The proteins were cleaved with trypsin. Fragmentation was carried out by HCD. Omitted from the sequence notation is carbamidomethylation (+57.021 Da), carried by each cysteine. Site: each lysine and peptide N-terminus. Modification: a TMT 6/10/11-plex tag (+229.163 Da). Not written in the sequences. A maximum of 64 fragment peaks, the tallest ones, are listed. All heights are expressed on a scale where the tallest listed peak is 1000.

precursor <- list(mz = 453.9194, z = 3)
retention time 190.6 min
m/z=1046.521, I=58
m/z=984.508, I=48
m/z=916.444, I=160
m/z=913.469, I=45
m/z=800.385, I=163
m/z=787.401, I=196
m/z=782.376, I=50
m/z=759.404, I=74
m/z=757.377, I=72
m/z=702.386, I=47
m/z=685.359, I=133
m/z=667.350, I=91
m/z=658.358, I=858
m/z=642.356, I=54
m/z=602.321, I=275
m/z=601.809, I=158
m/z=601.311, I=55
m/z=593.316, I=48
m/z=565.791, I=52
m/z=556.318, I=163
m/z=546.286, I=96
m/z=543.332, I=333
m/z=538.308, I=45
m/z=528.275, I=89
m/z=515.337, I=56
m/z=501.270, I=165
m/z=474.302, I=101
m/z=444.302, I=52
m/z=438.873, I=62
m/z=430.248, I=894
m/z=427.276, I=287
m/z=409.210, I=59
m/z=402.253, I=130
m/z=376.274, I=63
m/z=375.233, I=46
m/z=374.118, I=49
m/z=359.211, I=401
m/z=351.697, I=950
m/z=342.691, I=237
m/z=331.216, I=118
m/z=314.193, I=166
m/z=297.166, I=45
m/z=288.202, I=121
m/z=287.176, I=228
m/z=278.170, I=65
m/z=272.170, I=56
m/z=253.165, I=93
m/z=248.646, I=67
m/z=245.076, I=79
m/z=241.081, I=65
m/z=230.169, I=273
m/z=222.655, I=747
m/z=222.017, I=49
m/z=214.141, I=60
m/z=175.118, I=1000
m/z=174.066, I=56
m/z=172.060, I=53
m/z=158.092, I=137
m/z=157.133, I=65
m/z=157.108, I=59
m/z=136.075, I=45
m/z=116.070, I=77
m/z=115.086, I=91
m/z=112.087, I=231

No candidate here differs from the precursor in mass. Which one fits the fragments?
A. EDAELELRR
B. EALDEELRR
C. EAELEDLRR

B - EALDEELRR. Matched b and y ions: 10 for A, 16 for B and 9 for C.

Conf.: 0.99
Labelled peaks: y1 = 175.118, y5 2+ = 351.697, b2 = 430.248, b4 = 658.358, y3 2+ = 222.655, b1 = 359.211, b3 = 543.332, y3-NH3 = 427.276, cleaved tag = 230.169, y5-H2O 2+ = 342.691, imm. R-NH3 = 112.087, y4 2+ = 287.176, b5 = 787.401, y2-NH3 = 314.193, y8 2+ = 501.270, y6-NH3 = 800.385, y4-NH3 = 556.318, b6 = 916.444, y1-NH3 = 158.092, y5-NH3 = 685.359, a2 = 402.253, y2 = 331.216, internal-EELR = 528.275, internal-DE = 245.076, a5 = 759.404, y4-H2O 2+ = 278.170, y3-NH3 2+ = 214.141, y6 2+ = 409.210, y1-H2O = 157.108, a3 = 515.337, y3 = 444.302, internal-DEE = 374.118, y8-NH3 = 984.508, b8 2+ = 593.316, y5 = 702.386, y7-NH3 = 913.469